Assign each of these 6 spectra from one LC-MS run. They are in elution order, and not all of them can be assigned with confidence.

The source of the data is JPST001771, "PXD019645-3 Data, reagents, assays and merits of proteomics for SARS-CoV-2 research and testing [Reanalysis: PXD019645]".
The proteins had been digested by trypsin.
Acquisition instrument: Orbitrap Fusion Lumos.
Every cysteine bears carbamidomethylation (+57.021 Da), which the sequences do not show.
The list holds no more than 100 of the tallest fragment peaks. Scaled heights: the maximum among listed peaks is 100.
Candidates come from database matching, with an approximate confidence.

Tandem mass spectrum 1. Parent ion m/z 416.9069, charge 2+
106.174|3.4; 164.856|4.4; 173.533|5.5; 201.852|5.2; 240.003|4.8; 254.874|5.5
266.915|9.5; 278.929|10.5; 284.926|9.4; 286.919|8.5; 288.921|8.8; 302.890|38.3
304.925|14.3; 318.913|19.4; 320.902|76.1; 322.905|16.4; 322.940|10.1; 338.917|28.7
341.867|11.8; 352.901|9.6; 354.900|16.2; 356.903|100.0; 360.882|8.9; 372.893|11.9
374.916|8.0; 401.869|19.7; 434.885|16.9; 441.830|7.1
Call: not identified
Precursor neutral mass: 831.799 Da

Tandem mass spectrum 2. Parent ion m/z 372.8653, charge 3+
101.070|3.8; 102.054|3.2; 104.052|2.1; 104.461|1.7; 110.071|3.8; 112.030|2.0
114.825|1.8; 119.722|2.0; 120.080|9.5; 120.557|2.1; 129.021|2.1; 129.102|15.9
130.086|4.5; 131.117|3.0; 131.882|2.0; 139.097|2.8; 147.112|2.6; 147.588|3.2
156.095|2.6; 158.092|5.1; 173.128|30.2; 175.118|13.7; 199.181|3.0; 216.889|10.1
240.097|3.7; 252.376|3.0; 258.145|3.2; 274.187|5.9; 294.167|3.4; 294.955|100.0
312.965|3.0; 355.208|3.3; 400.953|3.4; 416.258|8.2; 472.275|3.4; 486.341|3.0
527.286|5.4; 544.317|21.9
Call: no reliable match
Precursor neutral mass: 1115.574 Da

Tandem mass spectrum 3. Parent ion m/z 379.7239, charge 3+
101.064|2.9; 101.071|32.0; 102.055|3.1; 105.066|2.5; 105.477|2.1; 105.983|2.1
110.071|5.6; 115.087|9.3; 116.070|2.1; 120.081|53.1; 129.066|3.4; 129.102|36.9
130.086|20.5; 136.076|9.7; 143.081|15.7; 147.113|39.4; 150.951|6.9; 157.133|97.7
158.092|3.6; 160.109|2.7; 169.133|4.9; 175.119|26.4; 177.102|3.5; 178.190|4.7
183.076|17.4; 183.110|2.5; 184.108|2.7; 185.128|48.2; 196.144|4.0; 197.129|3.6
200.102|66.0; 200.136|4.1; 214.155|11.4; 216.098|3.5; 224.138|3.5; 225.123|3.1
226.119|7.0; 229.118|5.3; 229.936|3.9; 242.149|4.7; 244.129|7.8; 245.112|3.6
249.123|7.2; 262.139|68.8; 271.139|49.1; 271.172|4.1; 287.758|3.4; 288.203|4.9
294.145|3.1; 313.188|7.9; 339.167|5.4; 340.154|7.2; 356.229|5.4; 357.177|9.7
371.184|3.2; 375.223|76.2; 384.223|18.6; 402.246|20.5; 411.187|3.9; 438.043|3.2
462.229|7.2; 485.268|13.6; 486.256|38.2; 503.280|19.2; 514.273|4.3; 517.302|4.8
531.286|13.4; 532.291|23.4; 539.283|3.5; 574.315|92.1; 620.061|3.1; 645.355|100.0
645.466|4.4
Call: not identified
Precursor neutral mass: 1136.150 Da

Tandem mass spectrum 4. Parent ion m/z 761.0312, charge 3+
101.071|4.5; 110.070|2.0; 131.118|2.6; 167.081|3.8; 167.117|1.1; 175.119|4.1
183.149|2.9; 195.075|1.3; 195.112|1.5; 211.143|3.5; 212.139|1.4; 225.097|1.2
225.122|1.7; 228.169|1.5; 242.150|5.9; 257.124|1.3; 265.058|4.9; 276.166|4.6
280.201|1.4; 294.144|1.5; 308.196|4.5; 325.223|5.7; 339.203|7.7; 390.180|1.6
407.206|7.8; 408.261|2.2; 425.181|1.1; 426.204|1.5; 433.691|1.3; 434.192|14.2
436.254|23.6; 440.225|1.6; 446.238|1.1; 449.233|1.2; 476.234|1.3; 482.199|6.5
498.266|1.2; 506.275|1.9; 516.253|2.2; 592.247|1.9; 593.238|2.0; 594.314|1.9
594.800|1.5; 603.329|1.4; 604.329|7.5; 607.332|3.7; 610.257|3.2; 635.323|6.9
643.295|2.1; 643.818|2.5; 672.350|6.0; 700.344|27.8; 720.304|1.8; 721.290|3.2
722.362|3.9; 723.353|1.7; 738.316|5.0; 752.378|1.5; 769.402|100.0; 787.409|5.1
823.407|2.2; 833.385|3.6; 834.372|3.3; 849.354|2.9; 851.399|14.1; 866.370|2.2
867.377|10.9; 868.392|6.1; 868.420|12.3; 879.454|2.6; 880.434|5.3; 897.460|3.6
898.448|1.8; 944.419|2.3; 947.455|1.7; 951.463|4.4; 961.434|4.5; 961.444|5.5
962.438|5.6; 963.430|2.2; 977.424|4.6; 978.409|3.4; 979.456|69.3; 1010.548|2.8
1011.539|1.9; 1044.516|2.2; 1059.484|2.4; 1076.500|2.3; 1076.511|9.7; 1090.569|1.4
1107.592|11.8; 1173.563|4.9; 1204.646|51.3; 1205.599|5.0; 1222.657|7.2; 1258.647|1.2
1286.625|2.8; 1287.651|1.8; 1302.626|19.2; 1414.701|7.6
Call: no reliable match
Precursor neutral mass: 2280.072 Da

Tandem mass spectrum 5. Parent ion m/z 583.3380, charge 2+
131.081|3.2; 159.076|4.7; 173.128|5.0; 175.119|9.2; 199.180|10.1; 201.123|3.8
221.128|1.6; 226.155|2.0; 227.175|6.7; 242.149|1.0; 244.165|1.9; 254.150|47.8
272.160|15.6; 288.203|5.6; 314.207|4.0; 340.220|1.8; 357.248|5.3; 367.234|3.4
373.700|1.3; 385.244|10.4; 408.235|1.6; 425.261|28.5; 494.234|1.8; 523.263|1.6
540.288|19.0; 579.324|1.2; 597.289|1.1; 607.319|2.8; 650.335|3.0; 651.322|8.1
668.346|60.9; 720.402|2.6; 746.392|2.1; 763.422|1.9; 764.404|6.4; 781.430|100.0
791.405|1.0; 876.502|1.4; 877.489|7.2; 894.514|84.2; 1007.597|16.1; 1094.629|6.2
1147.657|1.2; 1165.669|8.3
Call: no reliable match
Precursor neutral mass: 1164.661 Da

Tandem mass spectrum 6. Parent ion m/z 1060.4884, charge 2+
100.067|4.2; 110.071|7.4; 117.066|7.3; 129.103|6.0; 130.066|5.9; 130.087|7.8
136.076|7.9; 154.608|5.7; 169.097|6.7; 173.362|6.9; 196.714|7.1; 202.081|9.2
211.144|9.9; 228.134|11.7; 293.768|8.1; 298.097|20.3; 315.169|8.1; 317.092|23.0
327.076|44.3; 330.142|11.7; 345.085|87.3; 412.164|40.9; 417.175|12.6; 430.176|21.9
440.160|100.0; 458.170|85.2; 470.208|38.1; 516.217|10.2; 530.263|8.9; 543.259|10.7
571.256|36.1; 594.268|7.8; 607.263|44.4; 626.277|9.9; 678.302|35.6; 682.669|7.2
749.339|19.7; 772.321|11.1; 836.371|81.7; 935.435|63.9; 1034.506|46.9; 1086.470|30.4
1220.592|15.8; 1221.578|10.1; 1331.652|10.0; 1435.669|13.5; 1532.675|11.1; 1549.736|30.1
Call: unassigned
Precursor neutral mass: 2118.962 Da